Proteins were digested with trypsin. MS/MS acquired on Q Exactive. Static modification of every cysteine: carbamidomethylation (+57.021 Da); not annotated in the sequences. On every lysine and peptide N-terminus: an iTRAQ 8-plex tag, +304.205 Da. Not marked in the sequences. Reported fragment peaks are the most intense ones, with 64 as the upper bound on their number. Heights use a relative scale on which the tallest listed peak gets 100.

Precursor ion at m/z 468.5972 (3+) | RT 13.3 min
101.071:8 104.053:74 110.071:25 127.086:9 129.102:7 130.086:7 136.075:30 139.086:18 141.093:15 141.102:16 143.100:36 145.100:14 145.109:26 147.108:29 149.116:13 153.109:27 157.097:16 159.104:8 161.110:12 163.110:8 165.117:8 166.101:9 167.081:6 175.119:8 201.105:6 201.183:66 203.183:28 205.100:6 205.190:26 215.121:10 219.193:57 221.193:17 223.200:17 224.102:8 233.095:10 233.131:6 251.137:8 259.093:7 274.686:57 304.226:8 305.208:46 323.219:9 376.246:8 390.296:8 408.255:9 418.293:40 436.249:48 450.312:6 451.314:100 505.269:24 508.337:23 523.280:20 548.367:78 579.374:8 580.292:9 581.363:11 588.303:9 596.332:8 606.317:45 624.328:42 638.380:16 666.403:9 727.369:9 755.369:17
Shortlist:
- MSTMTPK [confident, 99%]
Mods: only the fixed ones
Calculated mass: 1402.7774 Da
Share of listed intensity explained: 42%
Backbone bonds with an ion: 6 of 6
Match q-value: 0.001
Precursor neutral mass: 1402.770 Da
Order not fixed by the main ion series: none
Peaks accounted for:
104.053,imm M
274.686,y2++
305.208,cleaved tag
408.255,a1+
436.249,b1+
451.314,y1+
505.269,b2-H2O+
523.280,b2+
548.367,y2+
596.332,a3+
606.317,b3-H2O+
624.328,b3+
727.369,a4+
755.369,b4+